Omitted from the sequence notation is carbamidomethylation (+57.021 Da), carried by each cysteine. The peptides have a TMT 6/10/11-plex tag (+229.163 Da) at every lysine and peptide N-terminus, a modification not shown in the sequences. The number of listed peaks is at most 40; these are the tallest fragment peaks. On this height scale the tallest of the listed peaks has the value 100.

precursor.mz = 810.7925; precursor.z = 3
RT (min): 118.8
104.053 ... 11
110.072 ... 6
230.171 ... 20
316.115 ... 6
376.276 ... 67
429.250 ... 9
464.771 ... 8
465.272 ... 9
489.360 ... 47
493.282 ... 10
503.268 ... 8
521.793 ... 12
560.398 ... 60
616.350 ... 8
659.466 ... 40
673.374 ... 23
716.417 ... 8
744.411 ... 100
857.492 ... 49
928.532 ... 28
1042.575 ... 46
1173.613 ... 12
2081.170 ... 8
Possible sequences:
#1 GSEIGAIAGGMVDAEALVALK, probability 99%
Modifications: only the fixed ones
Calculated mass: 2429.3605 Da
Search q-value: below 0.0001
Protein match: NADH-ubiquinone oxidoreductase 75 kDa subunit, mitochondrial (ndufs1, Q5RKM2)
Protein positions: 339-359
Fragment annotation:
104.053	M immonium
230.171	intact tag
316.115	int DAE
376.276	y1
489.360	y2
503.268	b3
560.398	y3
616.350	b4
659.466	y4
673.374	b5
716.417	a6
744.411	b6
857.492	b7
928.532	b8
1042.575	b10
1173.613	b11

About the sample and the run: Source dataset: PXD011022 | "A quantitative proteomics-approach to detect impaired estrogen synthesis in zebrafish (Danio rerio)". Source organism: Danio rerio. Recorded for this sample: material: testis; time: 21 days exposure. Enzyme used for proteolysis: trypsin. Data acquired on Q Exactive.